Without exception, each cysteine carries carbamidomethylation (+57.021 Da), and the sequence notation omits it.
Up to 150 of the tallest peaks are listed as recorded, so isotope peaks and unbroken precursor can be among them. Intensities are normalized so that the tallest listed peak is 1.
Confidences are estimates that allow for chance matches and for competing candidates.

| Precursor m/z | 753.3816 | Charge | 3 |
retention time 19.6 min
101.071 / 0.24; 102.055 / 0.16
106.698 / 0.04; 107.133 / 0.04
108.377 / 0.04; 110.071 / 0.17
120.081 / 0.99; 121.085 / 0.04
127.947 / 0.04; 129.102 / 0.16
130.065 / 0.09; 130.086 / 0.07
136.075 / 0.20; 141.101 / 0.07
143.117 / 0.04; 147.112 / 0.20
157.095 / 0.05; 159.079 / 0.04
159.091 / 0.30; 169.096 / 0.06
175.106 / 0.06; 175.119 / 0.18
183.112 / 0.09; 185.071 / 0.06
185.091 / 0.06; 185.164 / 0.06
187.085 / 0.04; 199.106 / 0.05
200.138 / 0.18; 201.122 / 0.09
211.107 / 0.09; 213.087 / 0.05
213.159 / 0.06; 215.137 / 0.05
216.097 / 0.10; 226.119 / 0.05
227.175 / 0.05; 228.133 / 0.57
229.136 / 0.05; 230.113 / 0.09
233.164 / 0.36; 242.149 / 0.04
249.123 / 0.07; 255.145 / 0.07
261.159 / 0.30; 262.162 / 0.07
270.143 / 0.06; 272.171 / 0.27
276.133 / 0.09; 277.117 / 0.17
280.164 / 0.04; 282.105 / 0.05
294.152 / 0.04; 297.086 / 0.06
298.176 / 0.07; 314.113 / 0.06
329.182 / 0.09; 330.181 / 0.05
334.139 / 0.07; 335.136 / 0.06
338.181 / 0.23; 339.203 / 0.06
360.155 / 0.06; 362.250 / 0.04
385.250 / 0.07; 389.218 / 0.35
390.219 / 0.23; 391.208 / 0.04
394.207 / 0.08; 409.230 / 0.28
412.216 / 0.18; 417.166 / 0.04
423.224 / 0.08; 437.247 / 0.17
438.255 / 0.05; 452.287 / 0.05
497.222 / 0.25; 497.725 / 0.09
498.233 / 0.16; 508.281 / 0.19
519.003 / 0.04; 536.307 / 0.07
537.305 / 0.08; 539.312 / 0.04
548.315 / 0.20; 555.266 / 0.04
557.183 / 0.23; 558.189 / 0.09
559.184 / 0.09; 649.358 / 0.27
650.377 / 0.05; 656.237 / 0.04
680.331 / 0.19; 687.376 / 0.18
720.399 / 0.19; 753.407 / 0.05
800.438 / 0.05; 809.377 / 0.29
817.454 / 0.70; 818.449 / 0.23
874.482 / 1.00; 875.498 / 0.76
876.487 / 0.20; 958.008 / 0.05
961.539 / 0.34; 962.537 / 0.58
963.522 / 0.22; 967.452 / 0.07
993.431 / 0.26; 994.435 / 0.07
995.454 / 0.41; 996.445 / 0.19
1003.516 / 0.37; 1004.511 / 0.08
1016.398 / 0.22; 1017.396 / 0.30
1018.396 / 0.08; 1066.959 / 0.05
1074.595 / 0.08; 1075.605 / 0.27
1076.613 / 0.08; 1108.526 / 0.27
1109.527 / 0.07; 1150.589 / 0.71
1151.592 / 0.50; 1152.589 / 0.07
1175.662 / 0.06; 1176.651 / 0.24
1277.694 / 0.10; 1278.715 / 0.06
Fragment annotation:
175.119  y1+ +R
272.171  y2+ +P
385.250  y3+ +L
548.315  y4+ +Y
649.358  y5+ +T
720.399  y6+ +A
817.454  y7+ +P
409.230  y7++
874.482  y8+ +G
1003.516  y9+ +E
1150.589  y10+ +F
201.122  b2+ +VT
338.181  b3+ +H
437.247  b4+ +V
508.281  b5+ +A
680.331  b7+ +GD
809.377  b8+ +E
995.454  b9+ +W
498.233  b9++
1108.526  b10+ +L
255.145  y2-NH3+
800.438  y7-NH3+
183.112  b2-H2O+
967.452  a9+
141.101  int. PA-CO
169.096  int. PA
226.119  int. GPA
233.164  int. LF-CO
249.123  int. FE-CO
261.159  int. LF
270.143  int. PAT
277.117  int. FE
334.139  int. FEG
102.055  E immonium
110.071  H immonium
120.081  F immonium
136.075  Y immonium
159.091  W immonium
121.085  F immonium iso1
262.162  int. LF iso1
438.255  b4+ iso1
1109.527  b10+ iso1
1151.592  y10+ iso1
1152.589  y10+ iso2
Ranked matches:
#1 VTHVAGDEWLFEGPATYLPR - very high, 99%
Modifications: none
Elemental formula: C105H152N26O30
Mass error: +2.7 ppm
Intensity explained: 50%
Looks chimeric with: LNTTLSPLQLFEK, charge 2, m/z 752.42; its peaks: y1+ 147.112, b2+ 228.133, b3+ 329.182, y3+ 423.224, y4+ 536.307, y10+ 1175.662

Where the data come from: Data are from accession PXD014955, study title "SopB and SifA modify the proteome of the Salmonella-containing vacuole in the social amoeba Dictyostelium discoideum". Organisms in this study: Dictyostelium discoideum and Salmonella enterica subsp. enterica serovar Typhimurium str. 14028S. Experimental condition: fraction: gel slice 3. Digestion was done with trypsin. Spectra were recorded on Q Exactive using HCD fragmentation.